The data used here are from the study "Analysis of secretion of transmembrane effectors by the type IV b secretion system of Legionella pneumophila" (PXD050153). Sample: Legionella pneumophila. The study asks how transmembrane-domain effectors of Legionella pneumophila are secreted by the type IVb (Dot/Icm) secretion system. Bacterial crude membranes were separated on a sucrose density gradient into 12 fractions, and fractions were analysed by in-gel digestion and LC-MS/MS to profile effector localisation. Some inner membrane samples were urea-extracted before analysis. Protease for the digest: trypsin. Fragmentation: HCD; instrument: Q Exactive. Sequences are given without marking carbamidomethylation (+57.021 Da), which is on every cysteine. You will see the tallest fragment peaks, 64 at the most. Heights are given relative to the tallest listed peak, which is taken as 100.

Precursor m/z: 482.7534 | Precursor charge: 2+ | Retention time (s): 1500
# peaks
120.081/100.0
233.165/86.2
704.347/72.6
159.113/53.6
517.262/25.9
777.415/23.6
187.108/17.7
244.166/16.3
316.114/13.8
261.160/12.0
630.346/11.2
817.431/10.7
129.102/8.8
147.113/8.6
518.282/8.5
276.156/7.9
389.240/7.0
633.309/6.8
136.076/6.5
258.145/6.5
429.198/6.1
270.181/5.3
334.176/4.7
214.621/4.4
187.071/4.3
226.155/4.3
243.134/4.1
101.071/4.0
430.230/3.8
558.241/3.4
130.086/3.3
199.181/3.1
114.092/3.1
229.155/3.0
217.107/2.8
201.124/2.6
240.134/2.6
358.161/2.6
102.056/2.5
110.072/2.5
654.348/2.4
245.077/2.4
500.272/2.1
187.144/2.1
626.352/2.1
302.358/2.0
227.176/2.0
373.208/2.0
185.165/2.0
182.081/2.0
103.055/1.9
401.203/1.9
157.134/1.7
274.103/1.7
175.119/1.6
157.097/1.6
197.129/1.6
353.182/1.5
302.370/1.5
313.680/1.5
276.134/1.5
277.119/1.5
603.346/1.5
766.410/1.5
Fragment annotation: 102.056 = imm. E, 120.081 = imm. F, 129.102 = y1-H2O, 130.086 = y1-NH3, 147.113 = y1, 187.071 = AD internal, 233.165 = a2, 243.134 = EL internal, 245.077 = DE internal, 258.145 = y2-H2O, 261.160 = b2, 276.156 = y2, 316.114 = ADE internal, 358.161 = DEL internal, 389.240 = y3, 429.198 = IADE internal, 500.272 = y4-H2O, 518.282 = y4, 633.309 = y5, 704.347 = y6, 817.431 = y7
Candidate: FIADELEK - confident
Modifications: none; Calculated mass: 963.4913 Da; Cleavages seen: 7 of 7; From protein: Probable sphingosine-1-phosphate lyase (lpg2176, Q5ZTI6); Taxon: Legionella pneumophila; Precursor neutral mass: 963.492 Da; Cleavage: one end was not made by the enzyme